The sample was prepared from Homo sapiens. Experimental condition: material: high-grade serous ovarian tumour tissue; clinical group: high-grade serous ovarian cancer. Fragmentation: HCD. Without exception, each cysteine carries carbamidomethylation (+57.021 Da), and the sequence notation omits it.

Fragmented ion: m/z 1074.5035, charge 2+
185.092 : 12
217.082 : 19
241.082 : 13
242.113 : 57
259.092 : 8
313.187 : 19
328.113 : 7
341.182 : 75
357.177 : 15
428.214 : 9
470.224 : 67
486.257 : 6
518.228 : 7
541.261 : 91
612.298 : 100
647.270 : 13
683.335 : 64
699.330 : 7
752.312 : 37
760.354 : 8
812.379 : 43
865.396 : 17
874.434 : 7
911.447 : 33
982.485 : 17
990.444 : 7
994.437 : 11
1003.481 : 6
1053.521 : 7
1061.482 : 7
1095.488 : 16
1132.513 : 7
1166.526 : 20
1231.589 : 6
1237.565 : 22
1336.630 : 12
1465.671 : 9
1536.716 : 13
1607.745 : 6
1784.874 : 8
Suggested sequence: [Acetyl]-AAGVEAAAEVAATEIKMEEES, probability 99%
Chemical formula: C89H146N22O37S
Mass error: -0.7 ppm
From protein: Heterogeneous nuclear ribonucleoprotein M (HNRNPM, P52272)
Observed mass: 2146.992 Da
Assigned peaks: 185.092 b2, 217.082 y2-H2O, 241.082 int. EE-H2O, 242.113 b3, 259.092 int. EE, 313.187 a4, 341.182 b4, 357.177 int. AGVE, 470.224 b5, 518.228 int. KMEE, 541.261 b6, 612.298 b7, 683.335 b8, 752.312 y6, 812.379 b9, 865.396 y7, 911.447 b10, 982.485 b11, 994.437 y8, 1053.521 b12, 1095.488 y9, 1166.526 y10, 1237.565 y11, 1336.630 y12, 1465.671 y13, 1536.716 y14, 1607.745 y15, 1784.874 b18